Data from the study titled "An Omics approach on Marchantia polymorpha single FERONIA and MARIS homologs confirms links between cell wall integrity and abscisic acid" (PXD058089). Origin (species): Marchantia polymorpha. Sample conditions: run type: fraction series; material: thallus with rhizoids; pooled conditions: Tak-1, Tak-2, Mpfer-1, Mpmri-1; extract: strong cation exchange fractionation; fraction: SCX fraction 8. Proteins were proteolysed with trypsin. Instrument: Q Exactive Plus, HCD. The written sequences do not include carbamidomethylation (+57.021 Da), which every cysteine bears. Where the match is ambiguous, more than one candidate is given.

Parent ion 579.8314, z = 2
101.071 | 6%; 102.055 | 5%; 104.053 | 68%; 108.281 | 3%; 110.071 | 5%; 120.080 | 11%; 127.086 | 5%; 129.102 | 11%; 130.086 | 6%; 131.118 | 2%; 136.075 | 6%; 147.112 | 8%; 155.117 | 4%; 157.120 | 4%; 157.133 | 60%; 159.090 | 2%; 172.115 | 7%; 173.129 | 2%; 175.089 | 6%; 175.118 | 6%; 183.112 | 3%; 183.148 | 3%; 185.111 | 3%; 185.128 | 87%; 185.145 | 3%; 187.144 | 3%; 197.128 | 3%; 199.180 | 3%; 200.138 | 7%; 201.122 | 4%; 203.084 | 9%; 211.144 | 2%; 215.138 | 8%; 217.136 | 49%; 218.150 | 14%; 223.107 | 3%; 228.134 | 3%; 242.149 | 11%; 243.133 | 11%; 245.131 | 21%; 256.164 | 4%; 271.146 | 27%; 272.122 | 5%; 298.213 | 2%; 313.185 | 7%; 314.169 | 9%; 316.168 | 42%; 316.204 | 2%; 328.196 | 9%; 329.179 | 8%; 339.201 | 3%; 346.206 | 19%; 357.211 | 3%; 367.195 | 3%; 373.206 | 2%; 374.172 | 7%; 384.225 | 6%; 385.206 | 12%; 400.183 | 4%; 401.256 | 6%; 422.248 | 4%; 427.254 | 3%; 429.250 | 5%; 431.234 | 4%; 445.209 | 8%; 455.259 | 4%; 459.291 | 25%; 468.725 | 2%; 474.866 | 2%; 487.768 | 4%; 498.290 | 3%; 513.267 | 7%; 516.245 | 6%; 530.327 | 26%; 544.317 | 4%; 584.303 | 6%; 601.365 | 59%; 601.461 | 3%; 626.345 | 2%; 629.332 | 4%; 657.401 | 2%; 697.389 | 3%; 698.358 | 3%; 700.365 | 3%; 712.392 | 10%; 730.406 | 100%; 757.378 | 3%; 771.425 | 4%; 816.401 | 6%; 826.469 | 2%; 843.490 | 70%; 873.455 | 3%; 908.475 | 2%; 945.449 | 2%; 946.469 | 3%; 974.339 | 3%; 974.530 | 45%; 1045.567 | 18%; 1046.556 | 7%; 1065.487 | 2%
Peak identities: 147.112 = y1 | 218.150 = y2 | 346.206 = y3 | 459.291 = y4 | 530.327 = y5 | 601.365 = y6 | 730.406 = y7 | 843.490 = y8 | 422.248 = y8^2+ | 974.530 = y9 | 487.768 = y9^2+ | 1045.567 = y10 | 185.128 = b2 | 316.168 = b3 | 429.250 = b4 | 629.332 = b6 | 700.365 = b7 | 129.102 = y1-H2O | 130.086 = y1-NH3 | 200.138 = y2-H2O | 201.122 = y2-NH3 | 328.196 = y3-H2O | 329.179 = y3-NH3 | 712.392 = y7-H2O | 826.469 = y8-NH3 | 157.133 = a2 | 401.256 = a4 | 175.089 = internal-AM-CO | 203.084 = internal-AM | 215.138 = internal-LE-CO | 217.136 = internal-ML-CO | 242.149 = internal-LQ | 243.133 = internal-LE | 245.131 = internal-ML | 256.164 = internal-AAL | 272.122 = internal-EAA | 313.185 = internal-ALQ | 314.169 = internal-LEA | 374.172 = internal-MLE | 384.225 = internal-AALQ | 385.206 = internal-LEAA | 445.209 = internal-AMLE | 101.071 = immonium Q | 102.055 = immonium E | 104.053 = immonium M
Peptide candidates:
1. LAMLEAALQAK (confidence 99%)
Modified residues: none
Molecular formula: C51H91N13O15S
Precursor error: +0.4 ppm
Share of listed intensity explained: 80%
Protein: Uncharacterized protein (AXG93_3911s1130, A0A176W470)
Species: Marchantia polymorpha
Measured neutral mass: 1157.648 Da